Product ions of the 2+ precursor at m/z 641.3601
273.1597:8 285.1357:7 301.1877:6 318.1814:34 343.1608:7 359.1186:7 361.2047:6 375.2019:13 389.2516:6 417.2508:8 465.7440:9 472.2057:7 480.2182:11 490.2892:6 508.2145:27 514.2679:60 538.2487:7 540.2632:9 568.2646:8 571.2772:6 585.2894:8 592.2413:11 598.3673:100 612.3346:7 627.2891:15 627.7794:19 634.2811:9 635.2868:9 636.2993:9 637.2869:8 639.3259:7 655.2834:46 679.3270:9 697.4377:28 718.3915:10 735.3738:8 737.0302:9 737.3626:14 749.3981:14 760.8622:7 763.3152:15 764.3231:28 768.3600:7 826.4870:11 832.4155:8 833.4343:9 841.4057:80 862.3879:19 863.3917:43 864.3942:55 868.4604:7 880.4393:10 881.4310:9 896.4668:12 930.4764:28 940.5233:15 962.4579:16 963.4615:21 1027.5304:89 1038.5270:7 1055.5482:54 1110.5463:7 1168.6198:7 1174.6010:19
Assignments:
598.3673 y5
697.4377 y6 +V
826.4870 y7 +E
940.5233 y8 +N
1055.5482 y9 +D
1168.6198 y10 +L
585.2894 b5
1038.5270 y9-NH3
568.2646 b5-NH3
343.1608 int(LDN)
359.1186 int(DNE)
472.2057 int(LDNE)
First choice: ILDNEVPVLNR [99%]
PTMs: none; Molecular formula: C56H96N16O18; Calculated monoisotopic mass: 1280.7089 Da; Protein match: Uncharacterized protein (MXAN_2526, Q1D9C8); Organism: Myxococcus xanthus; Stretches of unproven order: P7-R11
Likely co-fragmented peptide: KIPDSAHFPPDIDTLEK, charge 3, m/z 641.67; its peaks: y4 490.2892, b6 612.3346, b7 749.3981, b8 896.4668, y8 930.4764, y9 1027.5304, y10 1174.6010

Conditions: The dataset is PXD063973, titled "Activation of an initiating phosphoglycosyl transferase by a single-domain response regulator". Source organism: Myxococcus xanthus DK 1622. Experimental condition: strain: DK1622 background; material: cells. Proteolysis: trypsin. Acquired on Orbitrap Exploris 480 with HCD.